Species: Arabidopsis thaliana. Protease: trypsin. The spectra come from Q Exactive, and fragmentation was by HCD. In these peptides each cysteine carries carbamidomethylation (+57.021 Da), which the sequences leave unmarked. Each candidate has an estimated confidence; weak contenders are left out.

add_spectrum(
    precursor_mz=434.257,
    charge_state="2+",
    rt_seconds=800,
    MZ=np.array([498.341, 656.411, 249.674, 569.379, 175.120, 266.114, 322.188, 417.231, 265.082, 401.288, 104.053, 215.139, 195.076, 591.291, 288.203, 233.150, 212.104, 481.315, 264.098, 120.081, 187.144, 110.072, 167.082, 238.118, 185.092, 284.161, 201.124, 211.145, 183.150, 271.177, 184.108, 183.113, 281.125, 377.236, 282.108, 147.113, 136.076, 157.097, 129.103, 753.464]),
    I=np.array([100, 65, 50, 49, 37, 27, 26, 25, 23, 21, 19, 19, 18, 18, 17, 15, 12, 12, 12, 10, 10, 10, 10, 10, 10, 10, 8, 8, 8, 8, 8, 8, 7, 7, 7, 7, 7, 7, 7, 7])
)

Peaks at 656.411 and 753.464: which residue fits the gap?
Here the gap is 97.053, a match for proline (P) with its residue mass of 97.053.

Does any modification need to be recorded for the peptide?
None to report.

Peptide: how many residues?
8 residues long.

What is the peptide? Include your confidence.
  NPSAPLIR: confident, 99%

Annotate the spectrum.
  157.097 internal PS-CO
  167.082 internal PS-H2O
  175.120 y1
  183.150 internal PL-CO
  184.108 a2
  185.092 internal PS
  195.076 b2-NH3
  211.145 internal PL
  212.104 b2
  249.674 y4++
  271.177 y2-NH3
  281.125 b3-H2O
  282.108 b3-NH3
  288.203 y2
  377.236 y7++
  401.288 y3
  481.315 y4-NH3
  498.341 y4
  569.379 y5
  656.411 y6
  753.464 y7

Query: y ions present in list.
y1, y2, y3, y4, y5, y6 and y7.

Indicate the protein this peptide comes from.
(thale cress) hypothetical protein (AT9943_LOCUS4530, A0A7G2E270), residues 92 to 99; number of other genes with the same peptide: 1.